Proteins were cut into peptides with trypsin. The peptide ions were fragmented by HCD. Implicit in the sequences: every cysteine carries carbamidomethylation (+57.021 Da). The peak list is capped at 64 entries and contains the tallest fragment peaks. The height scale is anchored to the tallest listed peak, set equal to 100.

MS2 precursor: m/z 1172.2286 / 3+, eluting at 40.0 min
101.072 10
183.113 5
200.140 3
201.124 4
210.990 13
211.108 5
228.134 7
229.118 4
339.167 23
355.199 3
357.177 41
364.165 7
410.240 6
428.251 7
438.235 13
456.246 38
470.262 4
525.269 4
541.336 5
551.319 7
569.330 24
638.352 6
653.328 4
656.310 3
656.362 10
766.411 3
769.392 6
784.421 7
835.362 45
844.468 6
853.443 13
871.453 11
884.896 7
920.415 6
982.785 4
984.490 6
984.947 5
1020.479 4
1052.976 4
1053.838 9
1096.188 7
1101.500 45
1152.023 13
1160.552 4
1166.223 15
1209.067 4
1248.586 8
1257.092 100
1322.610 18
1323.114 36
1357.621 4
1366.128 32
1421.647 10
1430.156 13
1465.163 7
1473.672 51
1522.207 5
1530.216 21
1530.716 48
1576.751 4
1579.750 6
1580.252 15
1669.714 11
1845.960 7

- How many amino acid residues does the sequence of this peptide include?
  Residue count: 31.

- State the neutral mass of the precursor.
  The expression (m/z − 1.00728) × 3 evaluates to 3513.664 Da.

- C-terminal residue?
  K, that is, lysine.

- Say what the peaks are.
  364.165 (y3 +CGK), 1669.714 (y14), 835.362 (y14^2+), 884.896 (y15^2+ +V), 920.415 (y16^2+ +A), 1052.976 (y18^2+ +HQ), 1101.500 (y19^2+ +P), 1152.023 (y20^2+ +T), 1257.092 (y22^2+ +PL), 1322.610 (y23^2+ +M), 1366.128 (y24^2+ +S), 1430.156 (y25^2+ +Q), 1473.672 (y26^2+ +S), 1530.216 (y27^2+ +L), 1579.750 (y28^2+ +V), 1096.188 (y29^3+ +Q), 229.118 (b2 +EV), 357.177 (b3 +Q), 456.246 (b4 +V), 569.330 (b5 +L), 656.362 (b6 +S), 784.421 (b7 +Q), 871.453 (b8 +S), 1845.960 (b17), 1248.586 (y22-NH3^2+), 1357.621 (y24-NH3^2+), 1421.647 (y25-NH3^2+), 1465.163 (y26-NH3^2+), 211.108 (b2-H2O), 339.167 (b3-H2O), 438.235 (b4-H2O), 551.319 (b5-H2O), 638.352 (b6-H2O), 766.411 (b7-H2O), 853.443 (b8-H2O), 984.490 (b9-H2O), 201.124 (a2), 428.251 (a4), 541.336 (a5), 1166.223 (precursor-H2O^3+), 200.140 (internal VQ-CO), 228.134 (internal VQ), 355.199 (internal AVPS), 101.072 (immonium Q), 1323.114 (y23^2+ isotope), 1530.716 (y27^2+ isotope), 1580.252 (y28^2+ isotope)

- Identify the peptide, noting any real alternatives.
  EVQVLSQSMPLTPHQAVPSGERPYMCVECGK, probability 99%